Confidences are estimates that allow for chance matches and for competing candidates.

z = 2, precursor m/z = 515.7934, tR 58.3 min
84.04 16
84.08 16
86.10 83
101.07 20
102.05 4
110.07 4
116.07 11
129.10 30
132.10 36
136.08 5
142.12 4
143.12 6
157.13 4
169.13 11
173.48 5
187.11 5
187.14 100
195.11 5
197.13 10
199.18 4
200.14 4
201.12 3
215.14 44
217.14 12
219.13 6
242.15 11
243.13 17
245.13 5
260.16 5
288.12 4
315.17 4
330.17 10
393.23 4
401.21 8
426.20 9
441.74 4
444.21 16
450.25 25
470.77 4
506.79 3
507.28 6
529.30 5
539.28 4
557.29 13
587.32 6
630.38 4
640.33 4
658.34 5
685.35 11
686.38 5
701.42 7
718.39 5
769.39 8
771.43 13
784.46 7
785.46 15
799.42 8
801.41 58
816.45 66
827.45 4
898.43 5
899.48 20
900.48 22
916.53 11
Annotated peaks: y1 +I (132.10), y2 +Q (260.16), y5 +KEI (630.38), y6 +A (701.42), y7 +D (816.45), b2 +TL (215.14), b3 +D (330.17), b4 +A (401.21), b5 +K (529.30), b6 +E (658.34), b7 +I (771.43), b8 +Q (899.48), b8++ (450.25), y2-H2O (242.15), y2-NH3 (243.13), y7-NH3 (799.42), b2-H2O (197.13), b6-H2O (640.33), b8-NH3++ (441.74), a2 (187.14), p-H2O++ (506.79), p-NH3++ (507.28), int. AK (200.14), int. DAK (315.17), int. DAKE (444.21), immonium E-H2O (84.04), immonium K-NH3 (84.08), immonium L/I (86.10), immonium Q (101.07), immonium E (102.05), b8 isotope (900.48)
Hits:
- TLDAKEIQI, 0.99
Modified residues: none; Formula: C45H79N11O16; Monoisotopic mass: 1029.5706 Da; Intensity explained: 67%; Cleavages seen: 7 of 8; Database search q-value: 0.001; Precursor neutral mass: 1029.572 Da; Order not fixed by the main ion series: T1-L2

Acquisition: The sample comes from Homo sapiens. Conditions of this sample: run type: fraction series; strain: SK-N-MC expressing HLA-A*02:01; material: cells; health: Ewing sarcoma; treatment: interferon gamma; dose: 100 IU/mL; time: 24 h; extract: HLA class I peptides (bb7.2 immunoprecipitation); fraction: 9. Sample preparation did not include digestion with a protease. The instrument in this experiment was Orbitrap Fusion; ions were fragmented by HCD.